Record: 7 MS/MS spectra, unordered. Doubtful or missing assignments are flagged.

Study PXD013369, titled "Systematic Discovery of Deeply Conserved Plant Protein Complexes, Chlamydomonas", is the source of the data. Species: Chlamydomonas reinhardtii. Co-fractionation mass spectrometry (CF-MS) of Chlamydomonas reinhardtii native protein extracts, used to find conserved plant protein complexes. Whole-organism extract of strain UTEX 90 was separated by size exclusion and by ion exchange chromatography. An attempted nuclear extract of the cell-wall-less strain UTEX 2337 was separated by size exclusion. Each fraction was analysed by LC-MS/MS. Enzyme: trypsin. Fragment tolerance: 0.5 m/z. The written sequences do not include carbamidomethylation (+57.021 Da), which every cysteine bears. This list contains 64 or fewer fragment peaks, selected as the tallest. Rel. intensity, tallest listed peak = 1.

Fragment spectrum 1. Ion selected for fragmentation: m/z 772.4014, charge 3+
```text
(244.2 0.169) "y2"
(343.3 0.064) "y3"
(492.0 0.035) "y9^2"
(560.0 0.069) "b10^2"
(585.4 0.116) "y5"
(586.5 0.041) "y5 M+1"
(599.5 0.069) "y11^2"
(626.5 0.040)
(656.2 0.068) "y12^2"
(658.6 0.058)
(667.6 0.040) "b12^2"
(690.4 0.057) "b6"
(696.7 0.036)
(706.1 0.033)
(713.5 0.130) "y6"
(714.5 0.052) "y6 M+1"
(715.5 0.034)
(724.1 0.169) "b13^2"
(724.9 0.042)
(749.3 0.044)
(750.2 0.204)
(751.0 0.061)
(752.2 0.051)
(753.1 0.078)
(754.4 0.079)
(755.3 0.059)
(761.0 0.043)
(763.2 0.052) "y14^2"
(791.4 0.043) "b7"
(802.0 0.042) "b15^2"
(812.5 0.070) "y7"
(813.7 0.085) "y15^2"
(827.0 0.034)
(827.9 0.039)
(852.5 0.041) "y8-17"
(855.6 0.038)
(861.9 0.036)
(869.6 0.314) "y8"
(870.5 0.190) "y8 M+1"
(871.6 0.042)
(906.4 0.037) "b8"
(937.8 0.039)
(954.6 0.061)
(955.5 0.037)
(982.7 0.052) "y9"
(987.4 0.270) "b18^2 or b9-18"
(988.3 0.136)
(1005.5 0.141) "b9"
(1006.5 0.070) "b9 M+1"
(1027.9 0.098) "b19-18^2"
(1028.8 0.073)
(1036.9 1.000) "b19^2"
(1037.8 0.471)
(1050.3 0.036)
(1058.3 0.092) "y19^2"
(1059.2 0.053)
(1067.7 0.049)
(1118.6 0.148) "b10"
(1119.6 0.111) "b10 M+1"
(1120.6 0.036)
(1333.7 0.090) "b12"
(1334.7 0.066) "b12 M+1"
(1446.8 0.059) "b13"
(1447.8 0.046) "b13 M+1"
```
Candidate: AEFNDLTDVLSQLGVQNQVPK (firm)
Theoretical neutral mass: 2314.1805 Da | Backbone bonds with an ion: 13 of 20 | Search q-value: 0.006 | From protein: Peptidase M11 gametolysin domain-containing protein (CHLRE_03g144564v5, A8J363) | Measured neutral mass: 2314.182 Da | Termini: one end was not made by the enzyme

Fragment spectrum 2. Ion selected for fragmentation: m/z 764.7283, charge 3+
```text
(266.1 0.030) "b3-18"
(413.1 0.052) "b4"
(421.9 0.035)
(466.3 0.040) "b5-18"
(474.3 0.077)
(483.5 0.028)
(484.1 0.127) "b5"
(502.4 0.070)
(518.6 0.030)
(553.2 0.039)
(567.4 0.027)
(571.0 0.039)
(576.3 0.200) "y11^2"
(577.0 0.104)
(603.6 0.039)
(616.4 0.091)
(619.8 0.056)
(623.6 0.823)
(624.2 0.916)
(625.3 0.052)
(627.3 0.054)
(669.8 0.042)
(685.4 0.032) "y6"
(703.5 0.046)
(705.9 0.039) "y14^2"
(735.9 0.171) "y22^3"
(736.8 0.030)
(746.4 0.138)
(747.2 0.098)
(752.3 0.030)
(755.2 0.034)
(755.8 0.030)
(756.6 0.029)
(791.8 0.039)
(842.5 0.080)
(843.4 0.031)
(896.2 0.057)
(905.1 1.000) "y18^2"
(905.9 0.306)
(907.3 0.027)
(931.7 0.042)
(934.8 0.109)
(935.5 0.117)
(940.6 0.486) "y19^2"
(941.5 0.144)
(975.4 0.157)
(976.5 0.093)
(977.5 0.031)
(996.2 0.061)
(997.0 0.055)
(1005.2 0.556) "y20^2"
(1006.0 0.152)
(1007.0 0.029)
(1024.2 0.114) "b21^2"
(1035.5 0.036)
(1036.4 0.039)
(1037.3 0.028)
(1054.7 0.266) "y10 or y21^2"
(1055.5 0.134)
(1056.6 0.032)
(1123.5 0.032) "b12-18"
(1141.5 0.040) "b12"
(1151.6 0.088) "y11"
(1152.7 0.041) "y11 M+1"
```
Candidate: SPVEAPEATTASPPSNAPVKDVK (good)
Theoretical neutral mass: 2291.1645 Da | Backbone bonds with an ion: 8 of 22 | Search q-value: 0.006 | From protein: Uncharacterized protein (CHLRE_06g255100v5, A0A2K3DMB8) | Measured neutral mass: 2291.163 Da | Termini: one end was not made by the enzyme

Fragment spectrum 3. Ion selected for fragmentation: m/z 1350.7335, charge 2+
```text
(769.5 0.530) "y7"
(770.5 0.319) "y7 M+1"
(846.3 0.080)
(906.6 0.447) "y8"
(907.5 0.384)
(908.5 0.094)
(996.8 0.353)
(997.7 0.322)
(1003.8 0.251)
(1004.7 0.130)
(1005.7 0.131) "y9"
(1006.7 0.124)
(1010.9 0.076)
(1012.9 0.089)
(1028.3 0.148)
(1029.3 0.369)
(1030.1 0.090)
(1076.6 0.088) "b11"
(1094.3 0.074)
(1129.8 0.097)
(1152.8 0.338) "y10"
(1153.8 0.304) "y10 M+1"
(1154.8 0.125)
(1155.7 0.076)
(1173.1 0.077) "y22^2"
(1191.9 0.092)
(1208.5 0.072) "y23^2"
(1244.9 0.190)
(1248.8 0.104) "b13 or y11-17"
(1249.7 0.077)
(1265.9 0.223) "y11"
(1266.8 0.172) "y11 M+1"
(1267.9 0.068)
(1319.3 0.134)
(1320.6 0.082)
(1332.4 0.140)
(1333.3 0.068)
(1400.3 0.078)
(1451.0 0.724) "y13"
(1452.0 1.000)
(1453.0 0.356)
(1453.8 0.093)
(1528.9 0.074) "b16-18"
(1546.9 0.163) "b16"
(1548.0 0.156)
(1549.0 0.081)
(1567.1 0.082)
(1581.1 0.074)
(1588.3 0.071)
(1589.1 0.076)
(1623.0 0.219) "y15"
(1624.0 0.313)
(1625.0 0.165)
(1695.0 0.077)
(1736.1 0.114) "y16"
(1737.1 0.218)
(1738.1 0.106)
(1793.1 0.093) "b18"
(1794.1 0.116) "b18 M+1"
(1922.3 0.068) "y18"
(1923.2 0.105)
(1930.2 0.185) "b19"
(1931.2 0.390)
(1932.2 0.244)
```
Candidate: LVAASAYTGEIGDGKIFVHPVAEVVR selected as M+2 (good)
Theoretical neutral mass: 2697.4490 Da | Backbone bonds with an ion: 11 of 25 | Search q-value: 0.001 | Measured neutral mass: 2699.452 Da (M+2 peak)

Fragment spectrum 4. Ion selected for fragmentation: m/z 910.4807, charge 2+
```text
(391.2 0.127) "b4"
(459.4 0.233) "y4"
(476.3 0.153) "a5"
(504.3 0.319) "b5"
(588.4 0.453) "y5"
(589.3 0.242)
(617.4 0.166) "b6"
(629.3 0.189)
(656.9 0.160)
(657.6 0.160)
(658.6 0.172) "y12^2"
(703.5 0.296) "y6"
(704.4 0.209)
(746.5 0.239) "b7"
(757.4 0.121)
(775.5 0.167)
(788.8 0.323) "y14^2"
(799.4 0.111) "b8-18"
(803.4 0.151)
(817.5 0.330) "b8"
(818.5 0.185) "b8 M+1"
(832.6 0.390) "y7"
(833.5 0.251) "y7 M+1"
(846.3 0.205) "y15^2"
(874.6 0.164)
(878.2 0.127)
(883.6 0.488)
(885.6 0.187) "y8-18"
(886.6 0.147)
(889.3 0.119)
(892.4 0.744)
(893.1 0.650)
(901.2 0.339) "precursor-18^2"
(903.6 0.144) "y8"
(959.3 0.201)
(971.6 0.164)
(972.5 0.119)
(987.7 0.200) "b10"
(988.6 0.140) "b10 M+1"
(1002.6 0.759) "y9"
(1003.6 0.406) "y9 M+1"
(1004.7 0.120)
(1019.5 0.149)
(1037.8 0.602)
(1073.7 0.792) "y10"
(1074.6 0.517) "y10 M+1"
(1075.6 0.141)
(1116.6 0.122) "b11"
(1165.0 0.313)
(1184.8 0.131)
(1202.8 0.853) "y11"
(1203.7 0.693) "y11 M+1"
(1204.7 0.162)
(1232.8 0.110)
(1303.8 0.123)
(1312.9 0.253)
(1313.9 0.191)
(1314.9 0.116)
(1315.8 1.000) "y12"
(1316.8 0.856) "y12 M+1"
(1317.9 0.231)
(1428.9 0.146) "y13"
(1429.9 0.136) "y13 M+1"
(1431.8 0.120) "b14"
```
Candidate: GADFIIEAVAEDEALKK selected as M+1 (firm)
Theoretical neutral mass: 1817.9411 Da | Backbone bonds with an ion: 13 of 16 | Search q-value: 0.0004 | From protein: 3-hydroxybutyryl-CoA dehydrogenase (CHLRE_12g534350v5, A0A2K3D509) | Measured neutral mass: 1818.947 Da (M+1 peak)

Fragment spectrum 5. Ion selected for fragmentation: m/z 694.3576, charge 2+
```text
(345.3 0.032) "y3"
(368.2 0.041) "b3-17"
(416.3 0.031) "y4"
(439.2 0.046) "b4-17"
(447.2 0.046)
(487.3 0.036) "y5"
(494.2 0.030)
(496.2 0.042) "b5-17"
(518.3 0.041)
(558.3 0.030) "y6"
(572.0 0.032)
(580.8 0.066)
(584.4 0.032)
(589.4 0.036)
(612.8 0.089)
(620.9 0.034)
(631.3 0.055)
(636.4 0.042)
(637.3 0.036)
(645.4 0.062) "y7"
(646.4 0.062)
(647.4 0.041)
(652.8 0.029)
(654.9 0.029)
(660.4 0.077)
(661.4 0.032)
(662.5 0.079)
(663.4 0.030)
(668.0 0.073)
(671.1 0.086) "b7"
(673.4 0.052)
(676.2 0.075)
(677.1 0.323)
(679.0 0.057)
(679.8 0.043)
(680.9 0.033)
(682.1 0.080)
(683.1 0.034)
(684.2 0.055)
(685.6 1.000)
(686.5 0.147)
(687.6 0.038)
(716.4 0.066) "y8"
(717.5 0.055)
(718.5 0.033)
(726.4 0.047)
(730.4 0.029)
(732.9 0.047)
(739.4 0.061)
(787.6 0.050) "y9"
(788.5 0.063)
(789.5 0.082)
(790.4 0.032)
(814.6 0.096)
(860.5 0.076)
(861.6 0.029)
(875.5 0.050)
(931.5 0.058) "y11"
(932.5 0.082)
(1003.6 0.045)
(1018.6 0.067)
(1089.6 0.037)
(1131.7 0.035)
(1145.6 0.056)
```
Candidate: QQQAGSAASAAAAVR selected as M+1 (firm)
Theoretical neutral mass: 1385.7011 Da | Backbone bonds with an ion: 8 of 14 | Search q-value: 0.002 | From protein: MEKHLA domain-containing protein (CHLRE_17g721650v5, A0A2K3CQC0) | Measured neutral mass: 1386.701 Da (M+1 peak)

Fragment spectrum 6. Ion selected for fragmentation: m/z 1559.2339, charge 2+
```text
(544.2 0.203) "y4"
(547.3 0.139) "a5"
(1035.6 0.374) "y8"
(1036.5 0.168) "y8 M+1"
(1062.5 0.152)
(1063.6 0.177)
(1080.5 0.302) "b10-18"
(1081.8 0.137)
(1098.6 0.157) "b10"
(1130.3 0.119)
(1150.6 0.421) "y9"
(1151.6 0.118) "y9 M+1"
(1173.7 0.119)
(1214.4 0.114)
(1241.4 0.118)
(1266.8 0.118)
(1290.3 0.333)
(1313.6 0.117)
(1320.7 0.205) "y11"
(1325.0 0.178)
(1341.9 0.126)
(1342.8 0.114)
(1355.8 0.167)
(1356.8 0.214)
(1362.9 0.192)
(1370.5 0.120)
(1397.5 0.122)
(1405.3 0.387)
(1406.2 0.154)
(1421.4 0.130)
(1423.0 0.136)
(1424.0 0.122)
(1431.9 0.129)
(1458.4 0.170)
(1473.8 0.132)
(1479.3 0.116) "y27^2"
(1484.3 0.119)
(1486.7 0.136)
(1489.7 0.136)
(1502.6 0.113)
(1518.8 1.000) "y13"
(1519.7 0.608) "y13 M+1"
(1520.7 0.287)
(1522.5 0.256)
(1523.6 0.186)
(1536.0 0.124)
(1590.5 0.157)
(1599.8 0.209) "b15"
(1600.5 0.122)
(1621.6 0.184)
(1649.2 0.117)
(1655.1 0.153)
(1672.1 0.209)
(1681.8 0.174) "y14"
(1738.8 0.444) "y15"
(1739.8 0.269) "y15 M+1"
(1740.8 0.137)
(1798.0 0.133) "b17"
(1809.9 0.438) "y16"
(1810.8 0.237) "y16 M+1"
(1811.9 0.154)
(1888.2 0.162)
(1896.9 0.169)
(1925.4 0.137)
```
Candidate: CPGFLTYGTTPIAGYPTGIDATTW[Dioxidation]PNWK (speculative); or CPGFLTYGTTPIAGYPTGIDATTWPNW[Dioxidation]K (speculative)
Positional isomers that this scan does not fully resolve.
Measured neutral mass: 3116.453 Da

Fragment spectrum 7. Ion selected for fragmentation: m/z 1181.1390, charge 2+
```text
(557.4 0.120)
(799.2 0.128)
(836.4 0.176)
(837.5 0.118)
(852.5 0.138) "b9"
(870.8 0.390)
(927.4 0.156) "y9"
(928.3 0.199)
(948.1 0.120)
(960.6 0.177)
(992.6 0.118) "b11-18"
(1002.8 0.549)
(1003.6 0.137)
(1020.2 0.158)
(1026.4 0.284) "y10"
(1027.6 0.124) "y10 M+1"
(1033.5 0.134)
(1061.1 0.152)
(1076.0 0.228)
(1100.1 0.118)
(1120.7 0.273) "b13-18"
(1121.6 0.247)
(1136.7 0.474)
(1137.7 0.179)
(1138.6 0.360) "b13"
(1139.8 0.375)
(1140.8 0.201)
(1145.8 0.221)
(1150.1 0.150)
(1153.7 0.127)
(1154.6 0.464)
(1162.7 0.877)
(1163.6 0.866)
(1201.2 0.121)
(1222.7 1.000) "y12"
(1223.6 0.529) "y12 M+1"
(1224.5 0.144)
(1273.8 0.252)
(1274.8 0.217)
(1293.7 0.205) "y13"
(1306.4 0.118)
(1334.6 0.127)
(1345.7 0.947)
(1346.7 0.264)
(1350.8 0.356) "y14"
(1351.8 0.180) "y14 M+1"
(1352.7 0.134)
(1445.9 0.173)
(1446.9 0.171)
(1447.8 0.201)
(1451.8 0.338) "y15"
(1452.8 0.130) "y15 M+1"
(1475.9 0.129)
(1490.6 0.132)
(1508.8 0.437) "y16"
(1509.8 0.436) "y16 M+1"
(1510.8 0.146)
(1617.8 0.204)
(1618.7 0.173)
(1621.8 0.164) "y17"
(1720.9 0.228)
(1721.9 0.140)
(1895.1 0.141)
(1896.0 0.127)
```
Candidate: NGALLAQALGTGAPVVQLENGPGGR selected as M+1 (good)
Theoretical neutral mass: 2359.2608 Da | Backbone bonds with an ion: 8 of 24 | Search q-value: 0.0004 | From protein: Uncharacterized protein (CHLRE_14g614950v5, A0A2K3CXL0) | Measured neutral mass: 2360.263 Da (M+1 peak)